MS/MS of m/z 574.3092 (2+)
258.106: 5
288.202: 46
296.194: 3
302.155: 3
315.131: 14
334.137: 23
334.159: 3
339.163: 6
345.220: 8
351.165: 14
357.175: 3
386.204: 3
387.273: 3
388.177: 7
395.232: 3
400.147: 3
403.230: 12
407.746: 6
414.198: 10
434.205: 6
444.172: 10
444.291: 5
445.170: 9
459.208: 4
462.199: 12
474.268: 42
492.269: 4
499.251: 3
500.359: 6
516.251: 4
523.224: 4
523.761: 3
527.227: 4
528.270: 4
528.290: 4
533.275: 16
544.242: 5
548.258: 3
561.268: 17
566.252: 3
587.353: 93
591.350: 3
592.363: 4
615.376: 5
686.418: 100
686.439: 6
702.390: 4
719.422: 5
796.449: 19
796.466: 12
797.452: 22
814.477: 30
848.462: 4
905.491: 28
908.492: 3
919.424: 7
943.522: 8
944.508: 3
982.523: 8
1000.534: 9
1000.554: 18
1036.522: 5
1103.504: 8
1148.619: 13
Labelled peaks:
288.202,y2
315.131,int. GEQ
334.137,b3
357.175,int. EQV
386.204,y3-NH3
403.230,y3
407.746,y7^2
414.198,int. GEQV
434.205,a4
445.170,b4-NH3
462.199,b4
474.268,y4
492.269,y9-NH3^2
533.275,a5
544.242,b5-NH3
561.268,b5
587.353,y5
686.418,y6
796.466,y7-H2O
797.452,y7-NH3
814.477,y7
943.522,y8
982.523,y9-H2O
1000.534,y9
What it could be: {"FGEQVIADLR": "secure, 99%"}
PTMs: none
Molecular formula: C51H82N14O16
Precursor mass error: +0.5 ppm
Bonds covered: 8 of 9
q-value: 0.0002
From protein: Arginine N-succinyltransferase, beta chain (CCNA_00617, A0A0H3C7E0)
Protein positions: 167-176
Neutral mass: 1146.604 Da
Cleavage: one end was not made by the enzyme

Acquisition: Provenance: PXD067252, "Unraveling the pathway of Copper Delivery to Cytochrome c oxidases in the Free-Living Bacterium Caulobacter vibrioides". In terms of species, the sample is from Caulobacter vibrioides NA1000. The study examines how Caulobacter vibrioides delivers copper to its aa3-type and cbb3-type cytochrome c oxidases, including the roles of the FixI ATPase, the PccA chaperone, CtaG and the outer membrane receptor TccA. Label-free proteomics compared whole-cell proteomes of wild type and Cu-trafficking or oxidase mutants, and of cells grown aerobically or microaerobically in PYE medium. Sample conditions: strain: NA1000; material: whole cells. The peptides result from digestion with trypsin. Tandem mass spectra were obtained on timsTOF Pro.